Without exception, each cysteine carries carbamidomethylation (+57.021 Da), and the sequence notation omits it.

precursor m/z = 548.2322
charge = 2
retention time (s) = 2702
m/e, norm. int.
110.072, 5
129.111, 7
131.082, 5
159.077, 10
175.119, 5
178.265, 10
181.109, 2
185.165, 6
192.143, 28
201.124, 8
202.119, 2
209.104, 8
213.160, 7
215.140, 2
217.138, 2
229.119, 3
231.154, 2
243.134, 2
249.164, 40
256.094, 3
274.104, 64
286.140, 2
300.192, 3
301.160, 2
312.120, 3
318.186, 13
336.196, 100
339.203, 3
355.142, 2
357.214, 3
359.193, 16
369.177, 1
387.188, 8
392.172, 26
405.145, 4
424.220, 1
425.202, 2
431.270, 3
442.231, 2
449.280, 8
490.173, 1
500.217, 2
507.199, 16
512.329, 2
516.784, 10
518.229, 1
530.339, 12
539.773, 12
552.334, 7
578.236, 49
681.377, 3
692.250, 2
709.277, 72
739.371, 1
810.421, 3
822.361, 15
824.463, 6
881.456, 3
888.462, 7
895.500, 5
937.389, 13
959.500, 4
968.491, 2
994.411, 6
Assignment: TGDIMADGCR, 0.99
PTMs: only the fixed ones
Calculated mass: 1094.4485 Da
Intensity explained: 49%
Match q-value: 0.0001
Neutral mass: 1094.450 Da
Order not shown by the fragments: G8-C9
Ions assigned:
ion	m/z
a2	131.08
b2	159.08
y1	175.12
internal-DI-CO	201.12
internal-DI	229.12
b3-H2O	256.09
b3	274.10
internal-GDI	286.14
y6^2+	355.14
a4	359.19
b4-H2O	369.18
b4	387.19
y3	392.17
y4-NH3	490.17
b5-H2O	500.22
y4	507.20
b5	518.23
y5	578.24
y6-NH3	692.25
y6	709.28
y7	822.36
y8	937.39
y9	994.41

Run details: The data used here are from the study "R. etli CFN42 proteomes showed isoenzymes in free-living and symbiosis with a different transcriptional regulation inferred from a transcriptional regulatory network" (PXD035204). The sample was sourced from Rhizobium etli CFN 42. enzyme=trypsin. The instrument was LTQ, and the fragmentation method was HCD.